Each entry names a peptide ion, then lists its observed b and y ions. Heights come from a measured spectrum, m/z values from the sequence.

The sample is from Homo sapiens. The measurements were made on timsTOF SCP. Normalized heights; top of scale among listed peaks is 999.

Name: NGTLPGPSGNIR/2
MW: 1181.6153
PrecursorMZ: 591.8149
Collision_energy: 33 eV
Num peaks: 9
288.203 999 y2
386.203 116 b4
402.246 165 y3
483.256 282 b5
700.374 152 y7
781.384 148 b9
797.426 136 y8
895.427 342 b10
1008.511 201 b11

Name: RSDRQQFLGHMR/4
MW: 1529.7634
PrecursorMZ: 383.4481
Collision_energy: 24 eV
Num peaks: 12
306.159 422 y2
307.166 395 y5++
322.167 828 b5++
386.196 791 b6++
443.218 513 y3
459.731 700 b7++
500.240 999 y4
515.268 422 b4
516.273 604 b8++
544.783 726 b9++
613.313 235 b10++
613.324 417 y5

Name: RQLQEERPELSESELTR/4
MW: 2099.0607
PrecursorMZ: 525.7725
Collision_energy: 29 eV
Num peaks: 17
285.167 287 b2
389.251 246 y3
398.251 342 b3
470.752 298 b7++
518.293 352 y4
583.799 999 b9++
605.325 370 y5
640.341 424 b10++
655.352 551 b5
683.857 373 b11++
734.368 318 y6
748.379 479 b12++
784.395 250 b6
787.886 431 y13++
791.895 773 b13++
821.400 175 y7
940.496 75 b7

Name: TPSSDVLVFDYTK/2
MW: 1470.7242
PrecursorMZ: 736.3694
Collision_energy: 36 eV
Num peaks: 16
286.140 705 b3
373.172 559 b4
411.224 384 y3
488.199 277 b5
526.251 655 y4
587.267 514 b6
673.319 999 y5
700.351 553 b7
772.388 322 y6
799.420 243 b8
885.472 531 y7
946.488 418 b9
984.540 322 y8
1099.567 378 y9
1186.599 260 y10
1273.631 390 y11

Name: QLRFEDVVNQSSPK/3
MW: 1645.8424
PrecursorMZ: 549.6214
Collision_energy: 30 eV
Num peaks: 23
244.166 182 y2
330.669 430 y6++
331.198 302 y3
380.203 340 y7++
395.198 270 b6++
398.251 328 b3
418.230 246 y4
444.732 150 b7++
494.267 188 b8++
545.319 100 b4
546.288 346 y5
551.288 508 b9++
625.307 84 y11++
660.331 999 y6
674.362 168 b5
759.400 620 y7
759.899 196 y13++
789.389 504 b6
858.468 216 y8
888.457 535 b7
973.495 56 y9
987.526 180 b8
1229.627 120 b10

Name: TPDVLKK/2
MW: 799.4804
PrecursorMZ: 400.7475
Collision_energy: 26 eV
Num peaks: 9
275.208 539 y2
314.135 396 b3
388.292 271 y3
413.203 279 b4
487.360 222 y4
526.287 264 b5
602.387 999 y5
654.382 211 b6
699.440 803 y6

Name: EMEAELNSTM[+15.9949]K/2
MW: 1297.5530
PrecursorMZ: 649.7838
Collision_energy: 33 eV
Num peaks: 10
395.196 187 y3
461.170 593 b4
482.228 999 y4
596.271 421 y5
703.297 414 b6
709.355 624 y6
838.398 531 y7
909.435 492 y8
1005.419 539 b9
1038.477 367 y9

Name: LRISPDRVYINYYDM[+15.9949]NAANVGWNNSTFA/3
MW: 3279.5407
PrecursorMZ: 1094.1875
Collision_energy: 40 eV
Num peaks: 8
470.309 618 b4
653.289 292 y6
682.388 606 b6
896.390 730 y8
995.458 584 y9
1086.531 932 b18++
1180.538 281 y11
1193.086 999 b20++

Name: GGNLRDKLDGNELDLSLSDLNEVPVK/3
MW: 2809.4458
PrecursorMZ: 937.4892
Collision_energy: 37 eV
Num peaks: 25
343.234 954 y3
442.302 961 y4
485.259 923 b9++
498.278 484 b5
570.791 636 b11++
635.313 976 b12++
685.388 855 y6
691.855 696 b13++
741.400 348 b7
749.368 999 b14++
798.472 431 y7
805.910 749 b15++
849.426 825 b16++
854.484 575 b8
905.968 515 b17++
913.499 477 y8
921.478 477 y17++
949.484 726 b18++
1000.531 469 y9
1063.540 394 b20++
1113.615 68 y10
1140.576 590 b11
1200.647 242 y11
1234.617 620 b23++
1235.145 726 y22++

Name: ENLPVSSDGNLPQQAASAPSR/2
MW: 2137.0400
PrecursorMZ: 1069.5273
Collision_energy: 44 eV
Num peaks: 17
244.093 862 b2
357.177 435 b3
359.204 701 y3
430.241 741 y4
517.273 210 y5
553.298 685 b5
588.310 548 y6
640.330 999 b6
659.347 717 y7
727.362 862 b7
787.406 395 y8
915.464 524 y9
1012.517 814 y10
1013.453 72 b10
1126.537 564 b11
1411.692 612 y14
1479.707 314 b14

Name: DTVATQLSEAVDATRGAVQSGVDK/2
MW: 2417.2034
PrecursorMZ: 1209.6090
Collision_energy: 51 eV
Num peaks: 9
387.187 254 b4
418.230 923 y4
505.262 801 y5
616.294 481 b6
633.320 669 y6
729.378 650 b7
816.410 999 b8
1016.548 744 y10
1230.585 94 b12